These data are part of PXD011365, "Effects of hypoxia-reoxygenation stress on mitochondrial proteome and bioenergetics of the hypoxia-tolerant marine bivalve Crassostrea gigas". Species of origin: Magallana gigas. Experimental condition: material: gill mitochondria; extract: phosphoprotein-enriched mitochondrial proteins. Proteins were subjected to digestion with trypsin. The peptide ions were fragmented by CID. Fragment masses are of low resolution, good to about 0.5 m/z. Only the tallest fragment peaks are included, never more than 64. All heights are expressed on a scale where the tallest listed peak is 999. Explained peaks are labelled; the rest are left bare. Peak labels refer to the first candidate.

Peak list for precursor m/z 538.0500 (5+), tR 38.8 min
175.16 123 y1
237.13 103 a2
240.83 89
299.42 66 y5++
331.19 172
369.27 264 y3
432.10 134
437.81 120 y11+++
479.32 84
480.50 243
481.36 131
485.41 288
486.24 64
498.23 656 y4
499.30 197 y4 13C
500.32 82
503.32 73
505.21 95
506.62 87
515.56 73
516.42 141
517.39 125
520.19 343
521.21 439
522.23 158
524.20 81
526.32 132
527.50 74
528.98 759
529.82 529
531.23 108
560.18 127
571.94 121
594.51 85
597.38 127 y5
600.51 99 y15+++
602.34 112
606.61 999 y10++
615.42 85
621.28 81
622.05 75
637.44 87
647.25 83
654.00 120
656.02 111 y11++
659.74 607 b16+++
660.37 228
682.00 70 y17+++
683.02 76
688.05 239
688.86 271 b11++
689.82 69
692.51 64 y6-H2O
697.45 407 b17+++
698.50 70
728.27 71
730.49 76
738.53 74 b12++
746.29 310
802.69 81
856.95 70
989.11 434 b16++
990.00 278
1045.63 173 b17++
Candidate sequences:
1. TYHKNDEEETEVEKEDIVEGHR, 0.99
Theoretical neutral mass: 2685.2154 Da | Matched intensity: 41% | Bond coverage: 9 of 21 | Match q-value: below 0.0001 | Organism: Magallana gigas | Order not shown by the fragments: T1-N5, D6-E7, E8-E11, E13-D16, G20-H21